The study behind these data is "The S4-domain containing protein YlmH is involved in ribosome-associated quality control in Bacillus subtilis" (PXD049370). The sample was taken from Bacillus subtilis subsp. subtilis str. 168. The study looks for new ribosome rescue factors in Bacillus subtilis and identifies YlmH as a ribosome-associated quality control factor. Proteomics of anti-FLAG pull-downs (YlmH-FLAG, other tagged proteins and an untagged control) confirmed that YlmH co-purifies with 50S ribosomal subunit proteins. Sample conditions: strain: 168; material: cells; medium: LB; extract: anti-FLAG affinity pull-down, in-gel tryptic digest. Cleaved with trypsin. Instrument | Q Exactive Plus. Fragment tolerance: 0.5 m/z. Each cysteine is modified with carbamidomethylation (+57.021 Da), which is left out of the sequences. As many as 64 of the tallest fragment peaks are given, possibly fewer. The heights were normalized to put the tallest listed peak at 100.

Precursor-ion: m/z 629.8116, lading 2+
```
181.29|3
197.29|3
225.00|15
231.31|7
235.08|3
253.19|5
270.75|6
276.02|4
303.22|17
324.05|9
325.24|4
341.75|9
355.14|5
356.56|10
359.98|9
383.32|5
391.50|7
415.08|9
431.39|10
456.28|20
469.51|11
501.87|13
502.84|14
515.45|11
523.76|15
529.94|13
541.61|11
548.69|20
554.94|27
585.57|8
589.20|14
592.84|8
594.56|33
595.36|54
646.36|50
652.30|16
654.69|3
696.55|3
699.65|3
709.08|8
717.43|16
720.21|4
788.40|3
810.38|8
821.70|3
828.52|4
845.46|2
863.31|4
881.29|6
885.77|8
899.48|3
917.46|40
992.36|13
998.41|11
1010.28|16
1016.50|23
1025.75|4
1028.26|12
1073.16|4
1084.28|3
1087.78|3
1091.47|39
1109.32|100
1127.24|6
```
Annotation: -
Sequence: no confident match